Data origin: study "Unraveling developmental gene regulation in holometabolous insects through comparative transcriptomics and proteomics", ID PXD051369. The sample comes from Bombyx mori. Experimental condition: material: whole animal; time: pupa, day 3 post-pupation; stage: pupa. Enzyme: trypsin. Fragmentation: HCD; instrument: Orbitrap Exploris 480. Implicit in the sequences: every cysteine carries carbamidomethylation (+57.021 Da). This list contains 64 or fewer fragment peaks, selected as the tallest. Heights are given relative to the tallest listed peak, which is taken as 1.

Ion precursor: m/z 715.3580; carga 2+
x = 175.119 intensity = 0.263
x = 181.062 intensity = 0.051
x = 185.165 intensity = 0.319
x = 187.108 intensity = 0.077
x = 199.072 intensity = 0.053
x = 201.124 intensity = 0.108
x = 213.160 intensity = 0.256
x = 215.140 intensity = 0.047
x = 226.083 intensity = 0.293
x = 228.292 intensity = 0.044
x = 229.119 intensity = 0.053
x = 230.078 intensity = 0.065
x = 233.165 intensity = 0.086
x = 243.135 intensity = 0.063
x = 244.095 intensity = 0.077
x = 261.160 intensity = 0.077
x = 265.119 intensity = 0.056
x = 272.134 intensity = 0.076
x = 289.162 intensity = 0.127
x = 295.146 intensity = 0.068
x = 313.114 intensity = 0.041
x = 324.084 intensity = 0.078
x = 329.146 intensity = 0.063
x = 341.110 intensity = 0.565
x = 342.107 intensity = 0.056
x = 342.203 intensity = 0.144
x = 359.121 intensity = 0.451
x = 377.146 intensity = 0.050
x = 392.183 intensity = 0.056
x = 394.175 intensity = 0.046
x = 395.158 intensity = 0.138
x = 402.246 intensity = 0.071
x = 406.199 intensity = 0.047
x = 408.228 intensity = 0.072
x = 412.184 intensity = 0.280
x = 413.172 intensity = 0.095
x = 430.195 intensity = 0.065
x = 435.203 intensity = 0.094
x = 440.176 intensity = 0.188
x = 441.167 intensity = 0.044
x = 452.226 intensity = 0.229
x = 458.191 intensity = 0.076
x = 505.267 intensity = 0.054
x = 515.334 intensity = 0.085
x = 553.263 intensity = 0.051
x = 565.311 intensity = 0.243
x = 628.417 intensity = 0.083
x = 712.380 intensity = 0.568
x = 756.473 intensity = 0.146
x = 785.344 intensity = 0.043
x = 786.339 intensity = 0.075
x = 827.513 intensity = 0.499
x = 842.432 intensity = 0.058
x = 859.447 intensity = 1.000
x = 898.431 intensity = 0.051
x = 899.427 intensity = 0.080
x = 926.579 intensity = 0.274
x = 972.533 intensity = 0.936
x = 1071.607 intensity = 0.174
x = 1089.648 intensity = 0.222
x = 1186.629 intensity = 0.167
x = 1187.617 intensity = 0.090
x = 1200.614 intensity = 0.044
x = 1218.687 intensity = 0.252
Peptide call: ENDVLFFIYNR (high)
PTMs: none
Chemical formula: C67H96N16O19
Calculated monoisotopic mass: 1428.7038 Da
Error: -1.6 ppm
Bond coverage: 9 of 10
Precursor neutral mass: 1428.701 Da
Fragment ions:
y1	175.119
int. VL-CO	185.165
int. VL	213.160
b2-H2O	226.083
int. ND	230.078
int. LF-CO	233.165
b2	244.095
int. LF	261.160
y2-NH3	272.134
y2	289.162
int. FF	295.146
int. NDV	329.146
b3-H2O	341.110
b3	359.121
int. LFF	408.228
a4	430.195
y3-NH3	435.203
b4-H2O	440.176
b4-NH3	441.167
y3	452.226
b4	458.191
b5-H2O	553.263
y4	565.311
y5	712.380
y6	859.447
y7	972.533
y8	1071.607
y9	1186.629